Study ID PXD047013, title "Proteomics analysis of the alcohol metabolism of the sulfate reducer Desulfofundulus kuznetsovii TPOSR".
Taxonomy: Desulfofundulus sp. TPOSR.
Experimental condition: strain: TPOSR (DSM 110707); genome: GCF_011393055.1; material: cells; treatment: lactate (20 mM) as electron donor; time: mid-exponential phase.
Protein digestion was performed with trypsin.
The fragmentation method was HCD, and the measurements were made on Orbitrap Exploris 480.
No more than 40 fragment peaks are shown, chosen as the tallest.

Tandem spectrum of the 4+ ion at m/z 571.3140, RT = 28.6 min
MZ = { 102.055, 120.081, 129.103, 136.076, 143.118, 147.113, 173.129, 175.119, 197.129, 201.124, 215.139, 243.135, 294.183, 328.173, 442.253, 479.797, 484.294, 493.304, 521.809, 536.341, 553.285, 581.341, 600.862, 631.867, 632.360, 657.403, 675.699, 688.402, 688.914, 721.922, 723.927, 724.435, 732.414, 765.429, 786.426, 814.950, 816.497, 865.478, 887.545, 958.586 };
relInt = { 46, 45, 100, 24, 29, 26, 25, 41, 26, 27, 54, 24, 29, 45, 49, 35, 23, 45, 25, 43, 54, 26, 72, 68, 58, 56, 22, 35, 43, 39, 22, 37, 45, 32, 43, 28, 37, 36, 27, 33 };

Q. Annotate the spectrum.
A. y1 +K (147.113), y2 +F (294.183), y3^2 +V (197.129), y8 (887.545), y9 +A (958.586), y9^2 (479.797), y10^2 +I (536.341), y11^2 +E (600.862), y12^2 +I (657.403), y13^2 +E (721.922), y15^2 +GE (814.950), y16^2 +T (865.478), b3 +GRN (328.173), b5 +PQ (553.285), y1-18 (129.103), internal-EI-28 (215.139), internal-EI (243.135), imm. E (102.055), imm. F (120.081)

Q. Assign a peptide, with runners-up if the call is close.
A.
1) GRNPQTGEEIEIAAARVPVFK 0.99

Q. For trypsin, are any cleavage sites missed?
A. Number missed: 2, directly after R2 and R16.

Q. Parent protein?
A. DNA-binding protein HU-beta (SAMN02745219_01013, A0A1M6DV52, Desulfofundulus thermosubterraneus), residues 60 to 80.

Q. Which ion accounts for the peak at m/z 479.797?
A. That's y9^2 at m/z 479.797, in other words the last 9 residues (AAARVPVFK), charge 2+.

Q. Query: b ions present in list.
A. b3 and b5.